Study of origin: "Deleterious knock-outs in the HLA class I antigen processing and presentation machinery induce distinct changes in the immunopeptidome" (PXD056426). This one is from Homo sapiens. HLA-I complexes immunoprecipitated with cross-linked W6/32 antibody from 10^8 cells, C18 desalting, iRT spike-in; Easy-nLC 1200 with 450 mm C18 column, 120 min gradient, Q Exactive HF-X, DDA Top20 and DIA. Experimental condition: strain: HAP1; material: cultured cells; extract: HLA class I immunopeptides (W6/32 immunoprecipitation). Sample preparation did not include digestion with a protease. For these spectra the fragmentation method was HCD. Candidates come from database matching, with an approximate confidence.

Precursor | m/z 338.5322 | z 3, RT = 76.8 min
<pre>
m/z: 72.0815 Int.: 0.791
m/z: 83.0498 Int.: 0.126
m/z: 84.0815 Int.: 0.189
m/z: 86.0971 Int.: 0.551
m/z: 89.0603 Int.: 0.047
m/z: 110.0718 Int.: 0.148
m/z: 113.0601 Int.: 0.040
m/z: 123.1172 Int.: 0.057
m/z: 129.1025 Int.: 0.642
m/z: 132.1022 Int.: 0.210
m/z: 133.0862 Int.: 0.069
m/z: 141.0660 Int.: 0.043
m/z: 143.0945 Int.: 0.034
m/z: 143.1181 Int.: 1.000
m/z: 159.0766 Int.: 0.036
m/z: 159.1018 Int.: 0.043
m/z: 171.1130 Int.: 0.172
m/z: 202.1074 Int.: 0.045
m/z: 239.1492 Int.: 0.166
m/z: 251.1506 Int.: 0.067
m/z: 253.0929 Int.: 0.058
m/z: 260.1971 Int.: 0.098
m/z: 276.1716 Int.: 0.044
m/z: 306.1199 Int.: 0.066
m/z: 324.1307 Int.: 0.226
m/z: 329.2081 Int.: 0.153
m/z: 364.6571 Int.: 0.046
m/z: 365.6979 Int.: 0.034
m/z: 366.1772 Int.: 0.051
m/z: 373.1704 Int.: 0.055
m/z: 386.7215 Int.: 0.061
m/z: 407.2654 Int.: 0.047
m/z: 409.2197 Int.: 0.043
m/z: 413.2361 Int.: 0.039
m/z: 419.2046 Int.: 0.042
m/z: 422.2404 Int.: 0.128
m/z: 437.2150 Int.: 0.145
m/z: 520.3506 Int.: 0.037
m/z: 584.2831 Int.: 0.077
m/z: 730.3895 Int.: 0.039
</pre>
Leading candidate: AVADHLFKL
Certainty: 0.99
Alternatives: none
Formula: C48H76N12O12 | Monoisotopic mass: 1012.5706 Da | Error: +4.1 ppm | Bonds covered: 7 of 8 | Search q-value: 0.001 | Taxon: Homo sapiens | Measured neutral mass: 1012.575 Da | Order not fixed by the main ion series: A1-V2
Annotated peaks: 143.1181 is a2; 72.0815 is Imm-V; 86.0971 is Imm-L/I; 324.1307 is internal-ADH; 132.1022 is y1; 84.0815 is Imm-K-17; 171.1130 is b2; 329.2081 is y5^2; 110.0718 is Imm-H; 437.2150 is internal-ADHL; 422.2404 is y7^2; 260.1971 is y2; 251.1506 is internal-HL; 386.7215 is y6^2; 253.0929 is internal-DH; 366.1772 is internal-DHL; 407.2654 is y3; 276.1716 is internal-FK; 413.2361 is y7-18^2; 520.3506 is y4